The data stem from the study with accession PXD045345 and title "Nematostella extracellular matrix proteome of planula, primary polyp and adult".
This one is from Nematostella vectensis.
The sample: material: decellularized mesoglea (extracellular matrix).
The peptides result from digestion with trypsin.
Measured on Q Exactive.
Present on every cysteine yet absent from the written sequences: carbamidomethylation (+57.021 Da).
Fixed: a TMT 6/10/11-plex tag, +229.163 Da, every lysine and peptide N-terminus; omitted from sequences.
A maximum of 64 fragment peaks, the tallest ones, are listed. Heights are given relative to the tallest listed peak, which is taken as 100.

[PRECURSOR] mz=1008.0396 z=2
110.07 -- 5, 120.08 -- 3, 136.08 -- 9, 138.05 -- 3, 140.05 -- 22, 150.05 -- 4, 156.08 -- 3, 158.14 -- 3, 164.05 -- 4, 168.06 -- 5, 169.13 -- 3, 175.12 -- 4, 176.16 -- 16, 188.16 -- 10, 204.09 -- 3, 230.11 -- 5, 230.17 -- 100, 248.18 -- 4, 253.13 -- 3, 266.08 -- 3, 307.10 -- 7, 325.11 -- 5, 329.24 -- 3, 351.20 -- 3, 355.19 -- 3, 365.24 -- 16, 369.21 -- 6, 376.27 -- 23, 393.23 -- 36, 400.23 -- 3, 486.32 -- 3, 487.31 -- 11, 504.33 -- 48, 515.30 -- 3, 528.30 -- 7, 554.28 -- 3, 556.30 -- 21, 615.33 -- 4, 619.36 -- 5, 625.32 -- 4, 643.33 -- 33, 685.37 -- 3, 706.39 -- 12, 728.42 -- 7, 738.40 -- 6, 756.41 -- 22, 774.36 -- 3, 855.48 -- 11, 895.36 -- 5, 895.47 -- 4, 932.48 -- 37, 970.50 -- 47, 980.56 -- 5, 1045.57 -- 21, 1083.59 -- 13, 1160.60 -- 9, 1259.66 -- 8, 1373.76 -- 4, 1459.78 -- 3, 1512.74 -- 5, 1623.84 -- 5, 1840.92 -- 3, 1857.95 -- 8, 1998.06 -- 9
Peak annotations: y1 +K (376.27) | y2 +Q (504.33) | y3 +D (619.36) | y4 +S (706.39) | y6 +PE (932.48) | y7 +L (1045.57) | y8 +D (1160.60) | y9 +V (1259.66) | y11 +SI (1459.78) | b1 +Y (393.23) | b2 +Y (556.30) | b3 +S (643.33) | b4 +I (756.41) | b5 +V (855.48) | b6 +D (970.50) | b7 +L (1083.59) | y2-H2O (486.32) | y2-NH3 (487.31) | b3-H2O (625.32) | b4-H2O (738.40) | a1 (365.24) | a2 (528.30) | a3 (615.33) | a4 (728.42) | immonium Y (136.08) | whole tag (230.17)
Candidate: YYSIVDLPESDQK (almost certain, 99%)
Calculated monoisotopic mass: 2014.0665 Da
Share of listed intensity explained: 73%
Bond coverage: 11 of 12
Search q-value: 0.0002
Protein match: Creatine kinase (NEMVEDRAFT_v1g227908, A7RG45)
Position in protein: 172-184
Observed mass: 2014.065 Da